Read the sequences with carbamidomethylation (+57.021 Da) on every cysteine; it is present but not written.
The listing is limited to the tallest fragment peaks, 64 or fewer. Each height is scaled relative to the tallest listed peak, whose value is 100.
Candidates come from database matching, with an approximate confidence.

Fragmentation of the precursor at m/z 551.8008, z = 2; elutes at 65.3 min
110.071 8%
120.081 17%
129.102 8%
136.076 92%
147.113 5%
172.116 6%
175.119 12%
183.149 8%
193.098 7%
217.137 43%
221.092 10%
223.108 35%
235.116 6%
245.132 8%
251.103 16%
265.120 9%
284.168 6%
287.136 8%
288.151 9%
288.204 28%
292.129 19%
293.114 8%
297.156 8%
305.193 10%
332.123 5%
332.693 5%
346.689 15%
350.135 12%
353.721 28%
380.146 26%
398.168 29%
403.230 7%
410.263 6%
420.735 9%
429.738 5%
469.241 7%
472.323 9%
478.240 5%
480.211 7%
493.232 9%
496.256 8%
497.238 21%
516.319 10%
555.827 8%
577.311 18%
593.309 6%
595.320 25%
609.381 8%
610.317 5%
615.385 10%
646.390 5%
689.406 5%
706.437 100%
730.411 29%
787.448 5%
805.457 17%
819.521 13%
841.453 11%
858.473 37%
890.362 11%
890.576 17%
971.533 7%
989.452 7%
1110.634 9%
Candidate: MLQDVLDLR [98%]
Mods: none | Chemical formula: C47H83N13O15S | Precursor error: +1.6 ppm | Bond coverage: 7 of 8 | Order not fixed by the main ion series: M1-L2
Annotated peaks:
mz,ion
217.137,a2+
858.473,y7+
730.411,y6+
288.204,y2+
175.119,y1+
841.453,y7-NH3+
516.319,y4+
615.385,y5+
420.735,y7-H2O++
245.132,b2+
403.230,y3+
429.738,y7++

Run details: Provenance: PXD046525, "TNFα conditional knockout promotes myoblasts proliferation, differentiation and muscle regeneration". The sample was taken from Mus musculus. Conditions of this sample: material: primary myoblasts; genotype: floxed control (Tnf flox); time: 2 days differentiation; extract: nuclear protein fraction. Digested with trypsin. Acquired on Orbitrap Exploris 480 with HCD.